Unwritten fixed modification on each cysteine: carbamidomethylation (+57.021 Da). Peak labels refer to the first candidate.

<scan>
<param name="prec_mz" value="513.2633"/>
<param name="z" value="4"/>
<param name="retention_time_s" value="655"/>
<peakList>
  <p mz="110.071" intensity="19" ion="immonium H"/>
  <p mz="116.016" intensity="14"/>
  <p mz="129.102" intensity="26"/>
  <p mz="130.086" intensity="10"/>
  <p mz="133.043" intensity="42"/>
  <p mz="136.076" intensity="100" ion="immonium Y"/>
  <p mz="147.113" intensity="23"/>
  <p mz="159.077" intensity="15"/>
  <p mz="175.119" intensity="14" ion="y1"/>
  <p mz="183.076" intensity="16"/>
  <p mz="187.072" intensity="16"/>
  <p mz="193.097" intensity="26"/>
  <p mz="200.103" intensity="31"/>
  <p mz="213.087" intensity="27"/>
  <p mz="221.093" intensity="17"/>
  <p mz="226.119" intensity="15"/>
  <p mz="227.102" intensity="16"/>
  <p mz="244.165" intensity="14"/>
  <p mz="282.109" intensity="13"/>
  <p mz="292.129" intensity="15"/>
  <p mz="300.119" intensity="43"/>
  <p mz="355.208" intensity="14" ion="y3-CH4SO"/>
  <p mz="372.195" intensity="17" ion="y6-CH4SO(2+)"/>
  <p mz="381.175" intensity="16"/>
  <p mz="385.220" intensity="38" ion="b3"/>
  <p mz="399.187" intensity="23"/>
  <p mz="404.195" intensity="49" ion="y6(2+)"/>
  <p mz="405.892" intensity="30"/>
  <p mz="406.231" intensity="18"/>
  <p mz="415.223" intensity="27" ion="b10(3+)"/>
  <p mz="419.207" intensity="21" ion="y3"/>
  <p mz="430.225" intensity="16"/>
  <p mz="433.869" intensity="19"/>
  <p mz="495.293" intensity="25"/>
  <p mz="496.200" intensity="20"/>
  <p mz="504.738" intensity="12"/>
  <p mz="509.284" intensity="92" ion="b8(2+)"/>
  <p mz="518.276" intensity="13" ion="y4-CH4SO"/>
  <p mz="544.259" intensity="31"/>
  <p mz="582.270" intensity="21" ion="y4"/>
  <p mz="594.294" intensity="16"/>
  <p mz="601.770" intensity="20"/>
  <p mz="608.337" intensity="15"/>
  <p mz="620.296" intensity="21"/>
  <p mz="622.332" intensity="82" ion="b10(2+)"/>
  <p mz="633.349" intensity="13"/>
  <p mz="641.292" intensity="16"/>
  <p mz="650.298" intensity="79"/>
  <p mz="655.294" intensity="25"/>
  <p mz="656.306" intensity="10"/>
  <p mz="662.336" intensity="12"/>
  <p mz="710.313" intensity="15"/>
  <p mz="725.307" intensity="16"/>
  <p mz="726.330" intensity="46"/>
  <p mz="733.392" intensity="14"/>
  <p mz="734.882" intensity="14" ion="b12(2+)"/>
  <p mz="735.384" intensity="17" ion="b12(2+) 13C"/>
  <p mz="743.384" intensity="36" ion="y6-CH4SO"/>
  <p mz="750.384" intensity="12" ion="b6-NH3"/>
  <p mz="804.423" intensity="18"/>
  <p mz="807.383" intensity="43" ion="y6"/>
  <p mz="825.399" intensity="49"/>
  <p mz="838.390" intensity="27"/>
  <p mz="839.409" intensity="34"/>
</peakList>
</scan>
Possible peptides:
* RLDERPLHPEPQYPM[Oxidation]R [fairly confident]
PTMs: oxidation on M15
Chemical formula: C89H140N28O26S
Precursor error: +1.3 ppm
Cleavages seen: 6 of 15
Neutral mass: 2049.024 Da
Order not fixed by the main ion series: R1-D3, E4-H8, P9-E10, P11-Q12, P14-M15

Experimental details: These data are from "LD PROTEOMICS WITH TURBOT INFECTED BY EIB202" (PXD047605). The sample under study is from Scophthalmus maximus. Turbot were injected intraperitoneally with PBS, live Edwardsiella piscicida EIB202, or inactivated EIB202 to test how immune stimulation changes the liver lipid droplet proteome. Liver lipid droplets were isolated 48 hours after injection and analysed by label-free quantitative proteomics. Sample details: material: liver lipid droplets; time: 48 hours post-injection; treatment: PBS injection (control). Protease for the digest: trypsin. Acquisition: HCD on Q Exactive HF.